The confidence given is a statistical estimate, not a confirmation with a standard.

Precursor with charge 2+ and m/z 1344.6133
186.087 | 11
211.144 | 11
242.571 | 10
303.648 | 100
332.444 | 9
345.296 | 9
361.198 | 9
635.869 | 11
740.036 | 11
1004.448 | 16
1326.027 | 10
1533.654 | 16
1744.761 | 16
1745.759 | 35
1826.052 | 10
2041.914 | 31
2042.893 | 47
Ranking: {"GQELAFPLSPDWQ(+0.98)VDYESYTWR": "80%", "anything else": "20%"}
Observed mass: 2687.212 Da
Fragment annotation:
186.087 | 11 b2
211.144 | 11 n/a
242.571 | 10 n/a
303.648 | 100 n/a
332.444 | 9 n/a
345.296 | 9 n/a
361.198 | 9 y2
635.869 | 11 n/a
740.036 | 11 n/a
1004.448 | 16 y7
1326.027 | 10 n/a
1533.654 | 16 y11
1744.761 | 16 n/a
1745.759 | 35 y13
1826.052 | 10 n/a
2041.914 | 31 n/a
2042.893 | 47 y16

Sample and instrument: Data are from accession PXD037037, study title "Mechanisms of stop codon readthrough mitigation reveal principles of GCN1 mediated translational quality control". Species listed for the study: Caenorhabditis elegans and Homo sapiens. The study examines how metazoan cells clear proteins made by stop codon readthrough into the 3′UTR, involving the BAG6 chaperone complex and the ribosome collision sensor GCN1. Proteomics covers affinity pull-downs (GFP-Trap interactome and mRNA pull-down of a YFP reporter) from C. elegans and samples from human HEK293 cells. Protein cleavage by trypsin. The instrument was Q Exactive HF, and the fragmentation method was HCD.